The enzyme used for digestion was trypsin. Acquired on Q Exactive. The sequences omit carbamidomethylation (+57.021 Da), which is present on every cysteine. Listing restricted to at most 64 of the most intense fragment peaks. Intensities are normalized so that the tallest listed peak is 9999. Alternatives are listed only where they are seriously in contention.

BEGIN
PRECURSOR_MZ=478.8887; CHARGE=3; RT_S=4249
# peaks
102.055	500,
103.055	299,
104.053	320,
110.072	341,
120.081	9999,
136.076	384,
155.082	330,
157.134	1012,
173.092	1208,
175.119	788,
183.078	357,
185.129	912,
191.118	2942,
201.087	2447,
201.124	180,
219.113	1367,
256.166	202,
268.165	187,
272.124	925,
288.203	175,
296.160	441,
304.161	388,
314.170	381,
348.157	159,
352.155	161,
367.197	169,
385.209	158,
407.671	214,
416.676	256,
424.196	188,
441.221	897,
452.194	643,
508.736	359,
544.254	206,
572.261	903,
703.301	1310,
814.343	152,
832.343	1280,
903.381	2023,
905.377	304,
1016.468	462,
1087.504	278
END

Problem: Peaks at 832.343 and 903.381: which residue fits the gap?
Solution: gap=71.038; residue=alanine (A); residue mass=71.037

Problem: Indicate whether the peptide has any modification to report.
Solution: No, none.

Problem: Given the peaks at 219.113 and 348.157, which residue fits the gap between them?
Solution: The residue matching the gap of 129.044 is glutamate (E), residue mass 129.043.

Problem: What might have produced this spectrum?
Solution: FAEALAEMMHER, probability 0.99

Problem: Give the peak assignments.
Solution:
- F immonium, 120.081
- a2+, 191.118
- internal AE, 201.087
- y7+, 903.381
- b2+, 219.113
- y5+, 703.301
- y6+, 832.343
- internal AE-CO, 173.092
- internal AL-CO, 157.134
- internal AEA, 272.124
- internal AL, 185.129
- y4+, 572.261
- y3+, 441.221
- y1+, 175.119
- y7++, 452.194
- E immonium, 102.055
- y8+, 1016.468
- internal EAL-H2O, 296.160
- y2+, 304.161
- internal EAL, 314.170
- y8++, 508.736
- internal AE-H2O, 183.078
- H immonium, 110.072
- M immonium, 104.053
- y9+, 1087.504
- y6++, 416.676
- y6-H2O++, 407.671
- y9++, 544.254
- internal ALA, 256.166
- y3-NH3+, 424.196
- y5++, 352.155
- b3+, 348.157
- internal AEAL, 385.209

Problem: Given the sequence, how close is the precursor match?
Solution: That is an error of +0.8 ppm, since the calculated m/z is 478.8883.